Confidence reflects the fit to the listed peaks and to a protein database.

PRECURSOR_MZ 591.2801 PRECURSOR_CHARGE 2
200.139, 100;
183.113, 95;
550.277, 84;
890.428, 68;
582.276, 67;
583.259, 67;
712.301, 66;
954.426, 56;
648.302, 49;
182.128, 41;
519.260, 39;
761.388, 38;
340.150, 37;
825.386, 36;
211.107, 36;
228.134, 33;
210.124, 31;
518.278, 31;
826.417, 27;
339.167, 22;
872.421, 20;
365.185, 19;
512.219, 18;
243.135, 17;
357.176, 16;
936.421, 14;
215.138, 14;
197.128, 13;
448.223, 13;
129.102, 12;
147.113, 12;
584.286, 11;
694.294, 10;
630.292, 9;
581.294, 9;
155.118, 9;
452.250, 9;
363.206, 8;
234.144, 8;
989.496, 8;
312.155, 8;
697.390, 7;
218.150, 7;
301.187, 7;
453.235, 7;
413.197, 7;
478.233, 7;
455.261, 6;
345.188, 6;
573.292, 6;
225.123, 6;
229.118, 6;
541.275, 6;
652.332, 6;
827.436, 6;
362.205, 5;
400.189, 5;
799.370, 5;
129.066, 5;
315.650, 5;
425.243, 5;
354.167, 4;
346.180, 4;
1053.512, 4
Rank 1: QVELEAM[Oxidation]M[Oxidation]AK
How sure: 0.99
Also possible: -
Modified residues: oxidation on M7 and oxidation on M8
Mass error: -1.0 ppm
Matched intensity: 69%
Backbone bonds with an ion: 8 of 9
From protein: CAHS8 (RvY_03957-1, A0A1D1UQN2)
Precursor neutral mass: 1180.546 Da
Order not fixed by the main ion series: Q1-V2
Annotation:
200.139, 100 a2;
183.113, 95 unassigned;
550.277, 84 unassigned;
890.428, 68 y8-64;
582.276, 67 precursor-18^2+;
583.259, 67 y5;
712.301, 66 y6;
954.426, 56 y8;
648.302, 49 y6-64;
182.128, 41 unassigned;
519.260, 39 y5-64;
761.388, 38 y7-64;
340.150, 37 b3-17;
825.386, 36 y7;
211.107, 36 b2-17;
228.134, 33 b2;
210.124, 31 b2-18;
518.278, 31 unassigned;
826.417, 27 unassigned;
339.167, 22 b3-18;
872.421, 20 unassigned;
365.185, 19 y3;
512.219, 18 y4;
243.135, 17 int(EL);
357.176, 16 b3;
936.421, 14 y8-18;
215.138, 14 int(EL-28);
197.128, 13 unassigned;
448.223, 13 y4-64;
129.102, 12 y1-18;
147.113, 12 y1;
584.286, 11 unassigned;
694.294, 10 y6-18;
630.292, 9 unassigned;
581.294, 9 b5-18;
155.118, 9 unassigned;
452.250, 9 b4-18;
363.206, 8 unassigned;
234.144, 8 unassigned;
989.496, 8 y9-64;
312.155, 8 unassigned;
697.390, 7 unassigned;
218.150, 7 y2;
301.187, 7 y3-64;
453.235, 7 b4-17;
413.197, 7 y7^2+;
478.233, 7 unassigned;
455.261, 6 unassigned;
345.188, 6 unassigned;
573.292, 6 unassigned;
225.123, 6 int(EL-18);
229.118, 6 int(VE);
541.275, 6 unassigned;
652.332, 6 b6-18;
827.436, 6 unassigned;
362.205, 5 unassigned;
400.189, 5 unassigned;
799.370, 5 b7-18;
129.066, 5 unassigned;
315.650, 5 unassigned;
425.243, 5 unassigned;
354.167, 4 unassigned;
346.180, 4 unassigned;
1053.512, 4 unassigned

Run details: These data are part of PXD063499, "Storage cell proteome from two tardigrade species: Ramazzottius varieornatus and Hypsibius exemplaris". Species in the dataset: Ramazzottius varieornatus and Hypsibius exemplaris. Recorded for this sample: material: storage cells; treatment: starved 48 h. enzyme=trypsin. MS2 spectra: HCD, acquired on Orbitrap Exploris 480.